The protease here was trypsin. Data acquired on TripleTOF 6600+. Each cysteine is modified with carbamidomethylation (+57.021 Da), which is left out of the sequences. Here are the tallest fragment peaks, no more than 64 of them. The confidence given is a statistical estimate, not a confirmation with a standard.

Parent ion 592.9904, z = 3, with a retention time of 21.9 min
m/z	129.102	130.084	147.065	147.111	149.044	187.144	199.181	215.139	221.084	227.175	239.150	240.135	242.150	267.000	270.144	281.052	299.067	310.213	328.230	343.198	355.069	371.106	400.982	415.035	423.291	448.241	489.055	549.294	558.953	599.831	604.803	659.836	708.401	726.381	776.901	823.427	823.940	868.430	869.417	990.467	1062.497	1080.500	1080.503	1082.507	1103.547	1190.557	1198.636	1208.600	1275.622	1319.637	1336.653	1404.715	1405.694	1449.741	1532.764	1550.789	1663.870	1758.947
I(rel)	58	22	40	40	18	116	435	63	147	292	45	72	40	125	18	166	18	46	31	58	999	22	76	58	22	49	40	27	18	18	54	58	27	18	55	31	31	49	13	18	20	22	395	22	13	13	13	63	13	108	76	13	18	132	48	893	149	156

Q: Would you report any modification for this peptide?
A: No, none to report.

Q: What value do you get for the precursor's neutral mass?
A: 1775.949 Da; that is (m/z − 1.00728) times 3.

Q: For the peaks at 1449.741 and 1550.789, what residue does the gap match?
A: The peaks are 101.048 apart, matching threonine (T) with residue mass 101.048.

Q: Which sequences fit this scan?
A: LLTIQKPDCFITAEK (99%)

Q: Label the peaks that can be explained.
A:
- y(1), 147.111
- y(4), 448.241
- y(7), 868.430
- y(9), 1080.503
- y(10), 1208.600
- y(10)^2, 604.803
- y(11), 1336.653
- y(12), 1449.741
- y(13), 1550.789
- y(14), 1663.870
- b(2), 227.175
- y(1)-18, 129.102
- y(1)-17, 130.084
- y(9)-18, 1062.497
- y(11)-17, 1319.637
- y(13)-18, 1532.764
- y(14)-18^2, 823.427
- b(3)-18, 310.213
- b(10)-18, 1198.636
- a(2), 199.181
- LT-28 internal, 187.144
- LT internal, 215.139
- IQ internal, 242.150
- TIQ internal, 343.198

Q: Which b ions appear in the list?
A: b2.

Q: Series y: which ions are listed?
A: y1, y4, y7, y9, y10, y11, y12, y13 and y14.

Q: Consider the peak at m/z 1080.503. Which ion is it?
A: Ion y(9) is the peak at m/z 1080.503: the last 9 residues (PDCFITAEK), charge 1+.

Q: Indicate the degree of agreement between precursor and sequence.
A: Expected m/z 592.9903; deviation +0.1 ppm.